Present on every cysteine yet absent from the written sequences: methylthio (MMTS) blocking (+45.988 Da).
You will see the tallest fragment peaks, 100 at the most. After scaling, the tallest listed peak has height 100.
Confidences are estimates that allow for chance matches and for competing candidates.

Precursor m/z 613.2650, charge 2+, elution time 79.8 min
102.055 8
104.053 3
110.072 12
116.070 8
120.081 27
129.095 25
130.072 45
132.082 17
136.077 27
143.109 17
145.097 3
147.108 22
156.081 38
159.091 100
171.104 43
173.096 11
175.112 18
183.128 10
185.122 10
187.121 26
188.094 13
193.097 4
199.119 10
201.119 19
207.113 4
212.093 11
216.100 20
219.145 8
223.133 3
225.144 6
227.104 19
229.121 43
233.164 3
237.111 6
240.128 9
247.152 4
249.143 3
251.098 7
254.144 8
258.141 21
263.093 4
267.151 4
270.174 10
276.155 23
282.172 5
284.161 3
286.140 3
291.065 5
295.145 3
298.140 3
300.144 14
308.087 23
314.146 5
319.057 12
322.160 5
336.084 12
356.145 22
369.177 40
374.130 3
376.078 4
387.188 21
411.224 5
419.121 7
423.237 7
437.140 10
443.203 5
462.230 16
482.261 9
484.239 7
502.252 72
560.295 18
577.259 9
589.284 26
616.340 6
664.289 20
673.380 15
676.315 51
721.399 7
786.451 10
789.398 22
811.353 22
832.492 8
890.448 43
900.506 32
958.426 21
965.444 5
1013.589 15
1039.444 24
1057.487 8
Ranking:
1. WCTISSPEEK 0.99
Modifications: only the fixed ones
Elemental formula: C52H80N12O18S2
Precursor error: -0.0 ppm
Intensity explained: 33%
Bond coverage: 7 of 9
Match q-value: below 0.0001
Precursor neutral mass: 1224.515 Da
Annotated peaks: 159.09 = imm W, 502.25 = y4, 676.32 = y6, 890.45 = y8, 589.28 = y5, 1039.44 = y9, 308.09 = a2, 276.16 = y2, 789.40 = y7, 356.15 = int. PEE, 387.19 = y3-H2O, 336.08 = b2, 102.06 = imm E, 419.12 = b3-H2O, 484.24 = y4-H2O, 286.14 = y5-H2O^2+, 295.15 = y5^2+

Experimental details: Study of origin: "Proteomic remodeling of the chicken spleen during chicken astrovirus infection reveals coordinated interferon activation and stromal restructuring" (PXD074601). The sample was prepared from Gallus gallus. Experimental condition: strain: specific-pathogen-free White Leghorn; material: spleen; time: 4 days post-infection. Cleaved with trypsin. The instrument in this experiment was Q Exactive.